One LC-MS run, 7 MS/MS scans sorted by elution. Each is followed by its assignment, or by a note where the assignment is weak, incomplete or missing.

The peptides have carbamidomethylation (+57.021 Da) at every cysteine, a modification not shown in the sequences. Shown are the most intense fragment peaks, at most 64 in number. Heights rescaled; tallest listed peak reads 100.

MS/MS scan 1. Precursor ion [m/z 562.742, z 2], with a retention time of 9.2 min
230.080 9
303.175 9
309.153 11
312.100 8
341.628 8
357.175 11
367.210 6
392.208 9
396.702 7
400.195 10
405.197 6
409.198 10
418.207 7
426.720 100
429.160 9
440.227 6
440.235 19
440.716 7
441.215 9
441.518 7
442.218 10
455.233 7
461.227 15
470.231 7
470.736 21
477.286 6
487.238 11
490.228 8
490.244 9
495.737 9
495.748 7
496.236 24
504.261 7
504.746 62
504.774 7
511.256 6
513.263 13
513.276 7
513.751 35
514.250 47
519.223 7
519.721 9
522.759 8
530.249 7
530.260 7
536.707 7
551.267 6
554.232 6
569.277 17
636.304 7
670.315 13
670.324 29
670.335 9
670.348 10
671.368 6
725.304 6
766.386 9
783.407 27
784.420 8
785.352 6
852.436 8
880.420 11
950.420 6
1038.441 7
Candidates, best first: {"SSS(ph)LTEHQR": "95%"}
Fragment annotation:
230.080 9 ?
303.175 9 y2+
309.153 11 ?
312.100 8 ?
341.628 8 ?
357.175 11 b4-H3PO4+
367.210 6 ?
392.208 9 y6++
396.702 7 ?
400.195 10 ?
405.197 6 ?
409.198 10 ?
418.207 7 ?
426.720 100 y7-H3PO4++
429.160 9 ?
440.227 6 ?
440.235 19 y3+
440.716 7 ?
441.215 9 ?
441.518 7 ?
442.218 10 ?
455.233 7 ?
461.227 15 ?
470.231 7 y8-H3PO4++
470.736 21 ?
477.286 6 ?
487.238 11 ?
490.228 8 ?
490.244 9 ?
495.737 9 ?
495.748 7 ?
496.236 24 ?
504.261 7 ?
504.746 62 ?
504.774 7 ?
511.256 6 ?
513.263 13 ?
513.276 7 ?
513.751 35 precursor-H3PO4++
514.250 47 ?
519.223 7 y8++
519.721 9 y8++ M+1
522.759 8 ?
530.249 7 ?
530.260 7 ?
536.707 7 ?
551.267 6 y4-H2O+
554.232 6 ?
569.277 17 y4+
636.304 7 ?
670.315 13 ?
670.324 29 y5+
670.335 9 ?
670.348 10 ?
671.368 6 ?
725.304 6 ?
766.386 9 y6-NH3+
783.407 27 y6+
784.420 8 ?
785.352 6 ?
852.436 8 y7-H3PO4+
880.420 11 ?
950.420 6 ?
1038.441 7 ?

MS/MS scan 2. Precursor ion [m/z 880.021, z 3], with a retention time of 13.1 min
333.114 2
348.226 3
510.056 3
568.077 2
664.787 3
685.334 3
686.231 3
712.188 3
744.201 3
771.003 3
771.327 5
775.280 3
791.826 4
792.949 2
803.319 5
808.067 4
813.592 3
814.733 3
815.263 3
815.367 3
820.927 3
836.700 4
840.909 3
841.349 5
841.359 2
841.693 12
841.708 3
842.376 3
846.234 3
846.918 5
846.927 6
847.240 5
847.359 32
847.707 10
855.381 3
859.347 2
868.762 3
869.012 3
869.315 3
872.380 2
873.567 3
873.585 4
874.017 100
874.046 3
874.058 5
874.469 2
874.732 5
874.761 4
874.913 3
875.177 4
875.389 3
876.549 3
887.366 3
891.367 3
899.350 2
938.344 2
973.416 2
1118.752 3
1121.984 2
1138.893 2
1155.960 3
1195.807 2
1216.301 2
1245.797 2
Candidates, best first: {"ETS(ph)VSKEDTDHEEKAS(ph)NEDVTK": "10%", "ETS(ph)VS(ph)KEDTDHEEKASNEDVTK": "10%", "ETSVS(ph)KEDTDHEEKAS(ph)NEDVTK": "10%", "ETS(ph)VSKEDTDHEEKASNEDVT(ph)K": "5%"}
The peaks do not settle the modification site.
Fragment annotation for the leading candidate:
333.114 2 ?
348.226 3 ?
510.056 3 ?
568.077 2 ?
664.787 3 ?
685.334 3 ?
686.231 3 ?
712.188 3 ?
744.201 3 ?
771.003 3 ?
771.327 5 ?
775.280 3 b13-H2O++
791.826 4 ?
792.949 2 ?
803.319 5 y20+++
808.067 4 ?
813.592 3 ?
814.733 3 ?
815.263 3 ?
815.367 3 ?
820.927 3 ?
836.700 4 ?
840.909 3 ?
841.349 5 b7+
841.359 2 ?
841.693 12 ?
841.708 3 ?
842.376 3 ?
846.234 3 ?
846.918 5 ?
846.927 6 ?
847.240 5 ?
847.359 32 precursor-H3PO4+++
847.707 10 ?
855.381 3 ?
859.347 2 ?
868.762 3 ?
869.012 3 ?
869.315 3 ?
872.380 2 ?
873.567 3 ?
873.585 4 ?
874.017 100 precursor-H2O+++
874.046 3 ?
874.058 5 ?
874.469 2 ?
874.732 5 ?
874.761 4 ?
874.913 3 ?
875.177 4 ?
875.389 3 ?
876.549 3 ?
887.366 3 ?
891.367 3 ?
899.350 2 y15++
938.344 2 b8-H2O+
973.416 2 ?
1118.752 3 ?
1121.984 2 ?
1138.893 2 ?
1155.960 3 ?
1195.807 2 ?
1216.301 2 ?
1245.797 2 ?

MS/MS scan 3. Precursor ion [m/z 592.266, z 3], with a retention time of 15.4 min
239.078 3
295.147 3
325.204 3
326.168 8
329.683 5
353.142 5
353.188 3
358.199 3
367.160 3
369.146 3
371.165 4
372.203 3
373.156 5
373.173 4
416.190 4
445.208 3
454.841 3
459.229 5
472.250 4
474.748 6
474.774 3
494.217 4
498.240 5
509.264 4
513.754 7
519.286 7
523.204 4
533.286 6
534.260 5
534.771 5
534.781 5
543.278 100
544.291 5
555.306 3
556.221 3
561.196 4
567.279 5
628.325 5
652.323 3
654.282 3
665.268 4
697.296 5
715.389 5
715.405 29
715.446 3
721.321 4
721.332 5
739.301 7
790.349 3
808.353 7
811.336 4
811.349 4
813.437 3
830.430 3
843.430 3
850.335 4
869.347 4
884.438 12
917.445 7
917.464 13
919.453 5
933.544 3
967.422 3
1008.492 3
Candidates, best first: {"AHSPAEGASVESSS(ph)PGPK": "45%", "AHSPAEGASVESS(ph)SPGPK": "10%", "AHSPAEGASVES(ph)SSPGPK": "5%"}
The peaks do not settle the modification site.
Fragment annotation for the leading candidate:
239.078 3 ?
295.147 3 ?
325.204 3 ?
326.168 8 ?
329.683 5 ?
353.142 5 ?
353.188 3 ?
358.199 3 ?
367.160 3 ?
369.146 3 ?
371.165 4 ?
372.203 3 ?
373.156 5 ?
373.173 4 ?
416.190 4 ?
445.208 3 b10-H2O++
454.841 3 ?
459.229 5 ?
472.250 4 ?
474.748 6 ?
474.774 3 ?
494.217 4 ?
498.240 5 ?
509.264 4 ?
513.754 7 ?
519.286 7 ?
523.204 4 ?
533.286 6 ?
534.260 5 ?
534.771 5 ?
534.781 5 ?
543.278 100 ?
544.291 5 ?
555.306 3 ?
556.221 3 ?
561.196 4 ?
567.279 5 ?
628.325 5 ?
652.323 3 ?
654.282 3 ?
665.268 4 ?
697.296 5 ?
715.389 5 ?
715.405 29 ?
715.446 3 ?
721.321 4 ?
721.332 5 b8+
739.301 7 y7+
790.349 3 b9-H2O+
808.353 7 b9+
811.336 4 ?
811.349 4 ?
813.437 3 ?
830.430 3 ?
843.430 3 ?
850.335 4 y8-H2O+
869.347 4 ?
884.438 12 ?
917.445 7 ?
917.464 13 ?
919.453 5 ?
933.544 3 ?
967.422 3 y9+
1008.492 3 ?

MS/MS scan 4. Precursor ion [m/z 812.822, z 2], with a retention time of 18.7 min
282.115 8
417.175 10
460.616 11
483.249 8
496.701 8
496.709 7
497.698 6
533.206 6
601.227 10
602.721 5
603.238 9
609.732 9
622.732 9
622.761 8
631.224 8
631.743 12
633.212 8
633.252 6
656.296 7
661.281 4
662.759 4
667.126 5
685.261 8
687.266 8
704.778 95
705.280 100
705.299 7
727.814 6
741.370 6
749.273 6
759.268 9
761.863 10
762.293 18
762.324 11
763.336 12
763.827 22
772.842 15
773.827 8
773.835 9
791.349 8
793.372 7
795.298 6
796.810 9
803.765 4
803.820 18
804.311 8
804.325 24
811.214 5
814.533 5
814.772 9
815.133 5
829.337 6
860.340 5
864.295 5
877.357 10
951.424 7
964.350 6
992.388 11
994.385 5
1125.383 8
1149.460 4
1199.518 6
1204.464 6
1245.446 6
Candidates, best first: {"TDFGPDDDTY(ph)RSR": "95%"}
Fragment annotation:
282.115 8 ?
417.175 10 int DFGP
460.616 11 ?
483.249 8 ?
496.701 8 y7++
496.709 7 ?
497.698 6 ?
533.206 6 ?
601.227 10 ?
602.721 5 ?
603.238 9 ?
609.732 9 ?
622.732 9 y10-NH3++
622.761 8 ?
631.224 8 ?
631.743 12 ?
633.212 8 ?
633.252 6 b6+
656.296 7 ?
661.281 4 y4+
662.759 4 ?
667.126 5 ?
685.261 8 ?
687.266 8 ?
704.778 95 y11++
705.280 100 y11++ M+1
705.299 7 ?
727.814 6 ?
741.370 6 ?
749.273 6 ?
759.268 9 ?
761.863 10 ?
762.293 18 y12++
762.324 11 y5+
763.336 12 ?
763.827 22 precursor-H3PO4++
772.842 15 ?
773.827 8 ?
773.835 9 ?
791.349 8 ?
793.372 7 ?
795.298 6 ?
796.810 9 ?
803.765 4 ?
803.820 18 precursor-H2O++
804.311 8 precursor-NH3++
804.325 24 precursor-H2O++ M+1
811.214 5 ?
814.533 5 ?
814.772 9 ?
815.133 5 ?
829.337 6 ?
860.340 5 y6-NH3+
864.295 5 ?
877.357 10 y6+
951.424 7 ?
964.350 6 b9+
992.388 11 y7+
994.385 5 ?
1125.383 8 ?
1149.460 4 ?
1199.518 6 ?
1204.464 6 y9+
1245.446 6 ?

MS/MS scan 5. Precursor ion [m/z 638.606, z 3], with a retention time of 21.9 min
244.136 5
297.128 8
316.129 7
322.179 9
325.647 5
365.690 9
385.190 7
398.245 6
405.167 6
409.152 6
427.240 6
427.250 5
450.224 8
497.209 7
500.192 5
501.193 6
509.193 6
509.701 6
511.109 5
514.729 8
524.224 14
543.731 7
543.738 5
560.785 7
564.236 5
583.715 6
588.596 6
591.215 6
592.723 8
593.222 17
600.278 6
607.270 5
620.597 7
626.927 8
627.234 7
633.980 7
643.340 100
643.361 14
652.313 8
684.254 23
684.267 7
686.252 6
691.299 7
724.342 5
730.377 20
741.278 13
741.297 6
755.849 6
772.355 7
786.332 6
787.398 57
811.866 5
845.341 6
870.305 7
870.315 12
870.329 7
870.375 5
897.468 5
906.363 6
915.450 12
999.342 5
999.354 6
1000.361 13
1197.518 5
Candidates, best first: {"RS(ph)SLCGEEQGSPEELR": "50%", "RSS(ph)LCGEEQGSPEELR": "45%"}
The peaks do not settle the modification site.
Fragment annotation for the leading candidate:
244.136 5 ?
297.128 8 ?
316.129 7 ?
322.179 9 y5++
325.647 5 ?
365.690 9 y6++
385.190 7 y7-H2O++
398.245 6 ?
405.167 6 ?
409.152 6 ?
427.240 6 ?
427.250 5 ?
450.224 8 ?
497.209 7 ?
500.192 5 b8++
501.193 6 ?
509.193 6 ?
509.701 6 ?
511.109 5 ?
514.729 8 ?
524.224 14 b4+
543.731 7 ?
543.738 5 b10-H3PO4++
560.785 7 ?
564.236 5 ?
583.715 6 b10-H2O++
588.596 6 ?
591.215 6 ?
592.723 8 b10++
593.222 17 ?
600.278 6 ?
607.270 5 y11-NH3++
620.597 7 ?
626.927 8 ?
627.234 7 b11-H2O++
633.980 7 ?
643.340 100 y5+
643.361 14 ?
652.313 8 ?
684.254 23 b5+
684.267 7 ?
686.252 6 ?
691.299 7 ?
724.342 5 ?
730.377 20 y6+
741.278 13 b6+
741.297 6 ?
755.849 6 ?
772.355 7 b7-H3PO4+
786.332 6 ?
787.398 57 y7+
811.866 5 ?
845.341 6 ?
870.305 7 ?
870.315 12 b7+
870.329 7 ?
870.375 5 ?
897.468 5 ?
906.363 6 ?
915.450 12 y8+
999.342 5 ?
999.354 6 b8+
1000.361 13 ?
1197.518 5 ?

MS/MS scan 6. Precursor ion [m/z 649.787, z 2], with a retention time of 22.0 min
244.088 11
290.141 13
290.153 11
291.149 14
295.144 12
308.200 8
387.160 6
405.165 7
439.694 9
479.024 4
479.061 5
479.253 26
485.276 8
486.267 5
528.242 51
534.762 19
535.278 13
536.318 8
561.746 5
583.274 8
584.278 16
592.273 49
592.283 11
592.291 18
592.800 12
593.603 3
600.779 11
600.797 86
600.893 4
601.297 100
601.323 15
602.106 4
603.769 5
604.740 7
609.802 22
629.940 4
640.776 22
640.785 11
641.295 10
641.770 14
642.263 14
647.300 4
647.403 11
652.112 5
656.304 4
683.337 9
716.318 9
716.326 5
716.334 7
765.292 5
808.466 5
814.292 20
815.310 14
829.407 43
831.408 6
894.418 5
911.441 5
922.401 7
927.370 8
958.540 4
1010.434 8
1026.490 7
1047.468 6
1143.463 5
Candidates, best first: {"DQKLS(ph)ELDDR": "99%"}
Fragment annotation:
244.088 11 b2+
290.141 13 y2+
290.153 11 ?
291.149 14 ?
295.144 12 ?
308.200 8 ?
387.160 6 y3-H2O+
405.165 7 y3+
439.694 9 ?
479.024 4 ?
479.061 5 ?
479.253 26 y8-H3PO4++
485.276 8 b4+
486.267 5 ?
528.242 51 y8++
534.762 19 ?
535.278 13 ?
536.318 8 ?
561.746 5 ?
583.274 8 y9-H2O++
584.278 16 ?
592.273 49 y9++
592.283 11 ?
592.291 18 ?
592.800 12 ?
593.603 3 ?
600.779 11 ?
600.797 86 precursor-H3PO4++
600.893 4 ?
601.297 100 precursor-H3PO4++ M+1
601.323 15 ?
602.106 4 ?
603.769 5 ?
604.740 7 ?
609.802 22 ?
629.940 4 ?
640.776 22 precursor-H2O++
640.785 11 ?
641.295 10 ?
641.770 14 ?
642.263 14 ?
647.300 4 y5+
647.403 11 ?
652.112 5 ?
656.304 4 ?
683.337 9 b6-H3PO4+
716.318 9 y6-H3PO4+
716.326 5 ?
716.334 7 ?
765.292 5 ?
808.466 5 ?
814.292 20 y6+
815.310 14 ?
829.407 43 y7-H3PO4+
831.408 6 ?
894.418 5 ?
911.441 5 b8-H3PO4+
922.401 7 ?
927.370 8 y7+
958.540 4 ?
1010.434 8 ?
1026.490 7 b9-H3PO4+
1047.468 6 ?
1143.463 5 ?

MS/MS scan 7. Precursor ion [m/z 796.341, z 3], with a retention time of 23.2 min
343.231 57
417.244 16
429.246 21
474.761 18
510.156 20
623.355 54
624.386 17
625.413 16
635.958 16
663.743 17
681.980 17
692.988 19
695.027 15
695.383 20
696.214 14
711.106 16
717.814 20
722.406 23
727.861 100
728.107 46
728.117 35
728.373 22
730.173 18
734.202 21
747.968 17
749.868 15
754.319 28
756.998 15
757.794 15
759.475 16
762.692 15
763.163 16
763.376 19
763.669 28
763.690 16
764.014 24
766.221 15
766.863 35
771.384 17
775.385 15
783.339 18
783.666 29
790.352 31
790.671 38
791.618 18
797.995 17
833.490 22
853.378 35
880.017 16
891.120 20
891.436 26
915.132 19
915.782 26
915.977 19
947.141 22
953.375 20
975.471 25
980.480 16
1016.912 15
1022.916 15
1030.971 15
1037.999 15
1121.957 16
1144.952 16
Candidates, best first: {"KPESPY(ph)GNLCDAPDS(ph)PRPVK": "85%"}
Fragment annotation:
343.231 57 y3+
417.244 16 ?
429.246 21 ?
474.761 18 y9-H3PO4++
510.156 20 ?
623.355 54 ?
624.386 17 ?
625.413 16 ?
635.958 16 ?
663.743 17 ?
681.980 17 ?
692.988 19 ?
695.027 15 ?
695.383 20 ?
696.214 14 ?
711.106 16 ?
717.814 20 y12++
722.406 23 ?
727.861 100 ?
728.107 46 ?
728.117 35 ?
728.373 22 ?
730.173 18 ?
734.202 21 ?
747.968 17 ?
749.868 15 ?
754.319 28 ?
756.998 15 ?
757.794 15 ?
759.475 16 ?
762.692 15 ?
763.163 16 ?
763.376 19 y6+
763.669 28 ?
763.690 16 precursor-H3PO4+++
764.014 24 ?
766.221 15 ?
766.863 35 ?
771.384 17 ?
775.385 15 ?
783.339 18 ?
783.666 29 ?
790.352 31 precursor-H2O+++
790.671 38 precursor-NH3+++
791.618 18 ?
797.995 17 ?
833.490 22 ?
853.378 35 ?
880.017 16 ?
891.120 20 ?
891.436 26 ?
915.132 19 ?
915.782 26 ?
915.977 19 ?
947.141 22 ?
953.375 20 b8+
975.471 25 y8+
980.480 16 ?
1016.912 15 y17++
1022.916 15 b17++
1030.971 15 ?
1037.999 15 ?
1121.957 16 ?
1144.952 16 ?

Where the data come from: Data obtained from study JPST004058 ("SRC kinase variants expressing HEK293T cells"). The sample comes from Homo sapiens. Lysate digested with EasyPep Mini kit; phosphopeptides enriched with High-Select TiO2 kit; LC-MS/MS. Conditions of this sample: strain: HEK293T; material: cell lysate; extract: TiO2 phosphopeptide enrichment. Proteolysis: trypsin.